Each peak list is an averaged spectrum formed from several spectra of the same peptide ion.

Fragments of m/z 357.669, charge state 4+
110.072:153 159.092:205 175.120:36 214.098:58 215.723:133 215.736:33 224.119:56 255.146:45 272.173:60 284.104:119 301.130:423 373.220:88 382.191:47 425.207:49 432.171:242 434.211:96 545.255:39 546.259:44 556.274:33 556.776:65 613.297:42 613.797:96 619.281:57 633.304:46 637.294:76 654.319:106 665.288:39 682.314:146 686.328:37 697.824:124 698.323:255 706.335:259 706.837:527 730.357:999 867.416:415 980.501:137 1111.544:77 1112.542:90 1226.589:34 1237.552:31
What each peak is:
175.120 → y1
272.173 → y2
373.220 → y3
633.304 → y5
730.357 → y6
867.416 → y7
434.211 → y7++
980.501 → y8
301.130 → b2
255.146 → y2-NH3
425.207 → y7-H2O++
284.104 → b2-NH3
110.072 → imm. H
159.092 → imm. W
Match: WNM(ox)LHPMETPR
How sure: moderate
Other possibilities: W(ox)NMLHPMETPR [very weak]

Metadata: Derived from Escherichia coli. MS/MS fragmentation: HCD.